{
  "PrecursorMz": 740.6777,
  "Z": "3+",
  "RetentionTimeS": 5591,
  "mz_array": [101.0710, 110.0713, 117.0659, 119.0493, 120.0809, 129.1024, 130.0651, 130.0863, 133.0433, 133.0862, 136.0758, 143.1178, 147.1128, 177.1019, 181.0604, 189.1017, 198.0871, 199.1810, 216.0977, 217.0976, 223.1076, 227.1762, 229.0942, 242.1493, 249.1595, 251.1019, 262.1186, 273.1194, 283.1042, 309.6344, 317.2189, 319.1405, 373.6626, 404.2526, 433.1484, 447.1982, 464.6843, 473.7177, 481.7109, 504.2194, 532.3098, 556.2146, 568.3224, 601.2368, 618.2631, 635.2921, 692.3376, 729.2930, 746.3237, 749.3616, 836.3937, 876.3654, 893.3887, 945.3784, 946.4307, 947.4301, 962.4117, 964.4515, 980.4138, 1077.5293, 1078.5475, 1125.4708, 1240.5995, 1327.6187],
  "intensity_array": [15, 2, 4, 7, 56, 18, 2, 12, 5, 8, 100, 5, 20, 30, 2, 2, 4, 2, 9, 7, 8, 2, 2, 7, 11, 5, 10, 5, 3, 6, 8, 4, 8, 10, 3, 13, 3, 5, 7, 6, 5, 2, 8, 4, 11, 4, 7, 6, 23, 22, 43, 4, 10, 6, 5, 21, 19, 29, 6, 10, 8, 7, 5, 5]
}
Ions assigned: 147.1128 is y1 | 317.2189 is y3 | 404.2526 is y4 | 532.3098 is y5 | 692.3376 is y6 | 749.3616 is y7 | 836.3937 is y8 | 964.4515 is y9 | 1077.5293 is y10 | 1240.5995 is y11 | 262.1186 is b2 | 319.1405 is b3 | 447.1982 is b4 | 504.2194 is b5 | 618.2631 is b6 | 746.3237 is b7 | 893.3887 is b8 | 980.4138 is b9 | 129.1024 is y1-H2O | 130.0863 is y1-NH3 | 947.4301 is y9-NH3 | 601.2368 is b6-NH3 | 729.2930 is b7-NH3 | 876.3654 is b8-NH3 | 962.4117 is b9-H2O | 1125.4708 is b10-H2O | 177.1019 is a1 | 198.0871 is internal QS-H2O | 216.0977 is internal QS | 223.1076 is internal SY-CO | 242.1493 is internal IQ | 251.1019 is internal SY | 273.1194 is internal QSG | 433.1484 is internal QSGC(+57.02) | 101.0710 is imm(Q) | 120.0809 is imm(F) | 133.0433 is imm(C(cam)) | 136.0758 is imm(Y)
Sequence: (+57.02)-FGGQGNQFSYIQSGC(+57.02)QSGIK (60%); or other (40%)
Precursor neutral mass: 2219.011 Da

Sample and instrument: Sample organism: Homo sapiens. Experimental condition: material: skin stratum corneum (tape strip); clinical group: normal skin. Peptides were generated by digestion with trypsin. Instrument: Q Exactive, HCD.